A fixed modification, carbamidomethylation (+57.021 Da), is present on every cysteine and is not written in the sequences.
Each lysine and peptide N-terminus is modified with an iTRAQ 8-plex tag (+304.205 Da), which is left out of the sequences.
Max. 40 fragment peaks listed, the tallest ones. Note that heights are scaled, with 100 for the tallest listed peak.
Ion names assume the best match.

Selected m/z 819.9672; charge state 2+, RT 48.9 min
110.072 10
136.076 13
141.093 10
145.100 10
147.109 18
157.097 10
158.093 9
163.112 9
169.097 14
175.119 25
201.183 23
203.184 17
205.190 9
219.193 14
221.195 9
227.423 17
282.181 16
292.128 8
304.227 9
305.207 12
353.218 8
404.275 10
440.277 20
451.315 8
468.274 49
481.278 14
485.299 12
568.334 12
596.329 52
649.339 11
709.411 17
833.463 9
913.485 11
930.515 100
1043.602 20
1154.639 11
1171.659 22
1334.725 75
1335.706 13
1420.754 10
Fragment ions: 175.119 [y(1)] | 649.339 [y(6)] | 833.463 [y(8)] | 930.515 [y(9)] | 1043.602 [y(10)] | 1171.659 [y(11)] | 468.274 [b(1)] | 596.329 [b(2)] | 709.411 [b(3)] | 158.093 [y(1)-NH3] | 913.485 [y(9)-NH3] | 1154.639 [y(11)-NH3] | 440.277 [a(1)] | 568.334 [a(2)] | 169.097 [internal PA] | 282.181 [internal IPA] | 353.218 [internal PALA] | 481.278 [internal PALAQ] | 136.076 [Imm-Y]
First choice: YQIPALAQAGFR
Confidence: very high, 99%
Theoretical neutral mass: 1637.9196 Da | Matched intensity: 58% | Stretches of unproven order: A5-L6, A7-F11

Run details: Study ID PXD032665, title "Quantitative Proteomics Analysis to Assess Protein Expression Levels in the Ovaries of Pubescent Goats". Sample source (organism): Capra hircus. Experimental condition: strain: Anhui white goat; material: ovary; itraq mix: prepubertal and pubertal ovaries. Protease for the digest: trypsin. Acquisition was done on Q Exactive HF.